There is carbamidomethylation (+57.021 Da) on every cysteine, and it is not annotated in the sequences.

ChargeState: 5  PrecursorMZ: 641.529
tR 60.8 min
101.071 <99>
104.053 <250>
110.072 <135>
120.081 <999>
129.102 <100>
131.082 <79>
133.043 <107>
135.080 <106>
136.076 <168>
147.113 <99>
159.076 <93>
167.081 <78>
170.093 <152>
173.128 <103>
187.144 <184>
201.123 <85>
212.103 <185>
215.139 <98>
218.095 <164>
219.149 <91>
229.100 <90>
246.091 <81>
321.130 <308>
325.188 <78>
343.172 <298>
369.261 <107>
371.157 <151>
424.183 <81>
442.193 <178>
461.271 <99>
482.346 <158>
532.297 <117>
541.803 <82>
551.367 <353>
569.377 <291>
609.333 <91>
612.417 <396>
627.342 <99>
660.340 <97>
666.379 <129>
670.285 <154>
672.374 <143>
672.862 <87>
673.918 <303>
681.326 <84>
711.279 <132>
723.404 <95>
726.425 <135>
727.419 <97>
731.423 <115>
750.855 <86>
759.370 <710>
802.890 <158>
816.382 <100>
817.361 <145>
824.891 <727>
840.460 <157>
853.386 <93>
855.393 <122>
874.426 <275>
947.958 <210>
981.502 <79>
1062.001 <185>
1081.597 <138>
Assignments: {"187.144": "y3(2+) +LKI", "981.502": "y8", "681.326": "y11(2+) +NHE", "759.370": "y13(2+) +GV", "824.891": "y14(2+) +M", "874.426": "y15(2+) +V", "947.958": "y16(2+) +F", "1062.001": "y18(2+) +PM", "855.393": "y23(3+)", "369.261": "b3 +RVI", "482.346": "b4 +I", "569.377": "b5 +S", "1081.597": "b11", "750.855": "y13-17(2+)", "816.382": "y14-17(2+)", "120.081": "b2-17(2+)", "551.367": "b5-18", "532.297": "b11-18(2+)", "159.076": "int(SA)", "104.053": "imm. M", "110.072": "imm. H", "136.076": "imm. Y"}
Match: RVIISAPSADAPMFVMGVNHEKYDN[+0.9840]SLKI (leaning, 70%); or RVIISAPSADAPMFVMGVN[+0.9840]HEKYDNSLKI (doubtful, 20%)
The peaks do not settle the modification site.
Protein: Glyceraldehyde-3-phosphate dehydrogenase (GAPDH, P04406)

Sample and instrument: This one is from Homo sapiens. Conditions of this sample: extract: diGly (K-epsilon-GG) ubiquitin remnant enrichment; method: triplex SILAC (light/medium/heavy), basic reversed-phase fractionation, Q Exactive; silac mix: light DMSO, medium lenalidomide 1 uM, heavy lenalidomide 10 uM; fraction: 7. The experiment used HCD for fragmentation.